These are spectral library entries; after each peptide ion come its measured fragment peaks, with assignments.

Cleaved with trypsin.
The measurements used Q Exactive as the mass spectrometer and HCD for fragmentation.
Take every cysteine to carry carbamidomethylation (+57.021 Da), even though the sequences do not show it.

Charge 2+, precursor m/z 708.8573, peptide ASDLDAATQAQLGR
120.081 : 216
129.102 : 55
131.082 : 78 (a2)
136.076 : 127
141.066 : 86 (b2-H2O)
159.076 : 113 (b2)
175.119 : 126 (y1)
176.107 : 105
199.181 : 69
201.123 : 156 (internal DL-CO)
221.129 : 112
227.103 : 51
227.175 : 64
229.118 : 142 (internal DL)
232.140 : 324 (y2)
256.093 : 395 (b3-H2O)
274.103 : 797 (b3)
300.154 : 59 (internal LDA)
316.150 : 52 (internal SDL)
344.146 : 158 (internal DLD)
345.144 : 61
345.224 : 218 (y3)
359.192 : 233 (a4)
387.188 : 86 (b4)
389.129 : 58
415.181 : 65 (internal DLDA)
431.176 : 69 (internal SDLD)
442.157 : 57
460.168 : 85
473.284 : 156 (y4)
484.204 : 153 (b5-H2O)
486.220 : 52
502.214 : 247 (b5)
518.265 : 68
518.765 : 88
519.267 : 111
528.228 : 62
544.320 : 422 (y5)
555.241 : 93 (b6-H2O)
573.250 : 130 (b6)
644.285 : 60 (b7)
672.379 : 391 (y6)
712.369 : 72
713.859 : 75
773.426 : 1000 (y7)
787.393 : 101
788.396 : 136
826.456 : 78 (y8-H2O)
844.463 : 980 (y8)
915.500 : 811 (y9)
937.383 : 72
940.461 : 51
1012.498 : 68
1013.505 : 94 (y10-NH3)
1014.487 : 55
1030.527 : 972 (y10)
1032.494 : 72
1033.490 : 78
1036.523 : 123
1037.529 : 131
1038.512 : 61
1085.516 : 74
1143.612 : 114 (y11)
1258.617 : 65
Confidence: firm